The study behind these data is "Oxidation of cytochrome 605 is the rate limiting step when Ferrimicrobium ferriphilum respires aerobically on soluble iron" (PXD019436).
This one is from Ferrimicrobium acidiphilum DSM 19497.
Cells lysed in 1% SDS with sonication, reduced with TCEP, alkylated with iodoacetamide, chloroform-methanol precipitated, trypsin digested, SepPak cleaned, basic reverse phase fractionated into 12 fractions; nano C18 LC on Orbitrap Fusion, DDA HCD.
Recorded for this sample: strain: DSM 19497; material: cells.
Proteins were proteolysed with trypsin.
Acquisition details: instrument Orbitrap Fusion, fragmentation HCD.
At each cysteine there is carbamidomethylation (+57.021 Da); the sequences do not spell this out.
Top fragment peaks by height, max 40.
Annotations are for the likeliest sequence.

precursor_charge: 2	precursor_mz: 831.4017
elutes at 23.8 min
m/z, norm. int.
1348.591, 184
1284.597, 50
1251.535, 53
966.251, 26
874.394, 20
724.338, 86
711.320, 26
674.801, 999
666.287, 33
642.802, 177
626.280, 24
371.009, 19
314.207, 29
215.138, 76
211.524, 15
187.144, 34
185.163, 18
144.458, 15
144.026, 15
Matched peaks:
* 187.144 = a2
* 215.138 = b2
* 314.207 = b3
* 626.280 = y10(2+)
* 642.802 = y11-CH4SO(2+)
* 666.287 = y11-NH3(2+)
* 674.801 = y11(2+)
* 711.320 = y5
* 724.338 = y12(2+)
* 1251.535 = y10
* 1284.597 = y11-CH4SO
* 1348.591 = y11
Putative peptide: TIVPPNSNQPYEM[Oxidation]R
Probability correct: 90%
Modified residues: oxidation on M13
Elemental formula: C71H112N20O24S
Mass error: +0.6 ppm
Intensity explained: 93%
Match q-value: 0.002
Protein's organism: Ferrimicrobium acidiphilum
Measured neutral mass: 1660.789 Da
Order not fixed by the main ion series: T1-I2, P5-Q9, P10-R14